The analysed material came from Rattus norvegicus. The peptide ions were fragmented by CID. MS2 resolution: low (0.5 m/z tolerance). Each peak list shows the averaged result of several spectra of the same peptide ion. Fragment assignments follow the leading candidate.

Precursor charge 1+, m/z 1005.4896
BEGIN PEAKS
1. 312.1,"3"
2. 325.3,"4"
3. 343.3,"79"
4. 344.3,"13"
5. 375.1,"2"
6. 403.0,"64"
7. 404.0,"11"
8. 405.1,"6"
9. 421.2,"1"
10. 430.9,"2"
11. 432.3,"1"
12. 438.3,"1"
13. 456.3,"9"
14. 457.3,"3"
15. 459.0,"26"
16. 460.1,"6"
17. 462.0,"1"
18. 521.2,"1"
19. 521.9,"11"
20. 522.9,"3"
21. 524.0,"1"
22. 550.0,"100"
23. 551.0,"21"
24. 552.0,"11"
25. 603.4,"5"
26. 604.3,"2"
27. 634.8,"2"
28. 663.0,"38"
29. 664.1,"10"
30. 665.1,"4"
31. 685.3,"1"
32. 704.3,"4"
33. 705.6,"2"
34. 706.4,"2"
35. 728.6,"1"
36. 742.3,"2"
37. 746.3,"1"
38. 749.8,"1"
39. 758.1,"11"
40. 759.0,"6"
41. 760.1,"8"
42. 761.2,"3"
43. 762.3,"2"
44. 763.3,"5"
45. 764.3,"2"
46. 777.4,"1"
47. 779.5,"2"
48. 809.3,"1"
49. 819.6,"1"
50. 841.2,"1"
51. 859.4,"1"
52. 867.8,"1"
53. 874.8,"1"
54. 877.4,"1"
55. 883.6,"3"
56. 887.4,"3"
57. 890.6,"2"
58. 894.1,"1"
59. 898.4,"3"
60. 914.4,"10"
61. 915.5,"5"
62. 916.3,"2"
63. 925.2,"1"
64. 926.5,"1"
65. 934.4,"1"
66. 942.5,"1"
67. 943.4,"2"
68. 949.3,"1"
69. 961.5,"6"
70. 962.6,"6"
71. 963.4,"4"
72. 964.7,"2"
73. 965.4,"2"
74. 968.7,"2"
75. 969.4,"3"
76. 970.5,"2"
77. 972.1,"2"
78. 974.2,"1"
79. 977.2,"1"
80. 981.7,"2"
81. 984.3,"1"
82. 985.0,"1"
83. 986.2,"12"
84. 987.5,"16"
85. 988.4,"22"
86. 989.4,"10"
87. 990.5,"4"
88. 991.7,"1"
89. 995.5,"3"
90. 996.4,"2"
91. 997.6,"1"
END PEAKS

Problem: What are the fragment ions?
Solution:
  343.3 y3
  456.3 y4
  403.0 b3
  550.0 b4
  663.0 b5
  987.5 p-H2O
  988.4 p-NH3
  404.0 b3 isotope
  457.3 y4 isotope
  551.0 b4 isotope
  664.1 b5 isotope

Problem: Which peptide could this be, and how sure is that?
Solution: C(pyrocam)VC(cam)FLPVK
Chance of being right: 0.99

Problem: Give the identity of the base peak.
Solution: m/z 550.0, ion b4, the first 4 residues (CVCF), charge 1+.